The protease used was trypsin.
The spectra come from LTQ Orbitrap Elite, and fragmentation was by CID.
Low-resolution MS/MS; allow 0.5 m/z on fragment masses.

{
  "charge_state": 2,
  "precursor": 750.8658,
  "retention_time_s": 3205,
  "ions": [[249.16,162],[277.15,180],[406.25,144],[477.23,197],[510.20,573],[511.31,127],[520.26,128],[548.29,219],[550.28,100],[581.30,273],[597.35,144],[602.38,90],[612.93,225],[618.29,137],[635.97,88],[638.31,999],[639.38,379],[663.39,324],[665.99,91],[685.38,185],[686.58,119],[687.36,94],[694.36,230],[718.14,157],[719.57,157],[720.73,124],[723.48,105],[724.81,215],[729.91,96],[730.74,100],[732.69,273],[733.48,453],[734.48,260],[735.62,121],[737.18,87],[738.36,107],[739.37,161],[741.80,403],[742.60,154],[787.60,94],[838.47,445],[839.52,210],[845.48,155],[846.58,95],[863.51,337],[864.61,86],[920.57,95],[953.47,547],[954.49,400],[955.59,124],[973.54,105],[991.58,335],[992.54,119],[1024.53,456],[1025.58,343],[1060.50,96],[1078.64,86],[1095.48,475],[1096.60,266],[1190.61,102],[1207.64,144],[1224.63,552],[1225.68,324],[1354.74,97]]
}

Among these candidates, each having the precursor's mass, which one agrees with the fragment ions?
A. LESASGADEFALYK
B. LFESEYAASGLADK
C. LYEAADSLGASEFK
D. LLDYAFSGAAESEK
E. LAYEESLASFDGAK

C, that is, LYEAADSLGASEFK. Per candidate, the matched b and y ions number 4 for A, 5 for B, 21 for C, 4 for D and 4 for E.

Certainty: 99%
Explained peaks:
mz,ion
249.16,a2
277.15,b2
406.25,b3
477.23,b4
510.20,y4
511.31,y4 iso1
520.26,a5
548.29,b5
581.30,y5
612.93,y12++
638.31,y6
639.38,y6 iso1
663.39,b6
694.36,y13++
741.80,precursor-H2O++
838.47,y8
839.52,y8 iso1
845.48,b8-H2O
846.58,b8-H2O iso1
863.51,b8
864.61,b8 iso1
920.57,b9
953.47,y9
954.49,y9 iso1
973.54,b10-H2O
991.58,b10
992.54,b10 iso1
1024.53,y10
1025.58,y10 iso1
1060.50,b11-H2O
1095.48,y11
1096.60,y11 iso1
1207.64,b12
1224.63,y12
1225.68,y12 iso1
1354.74,b13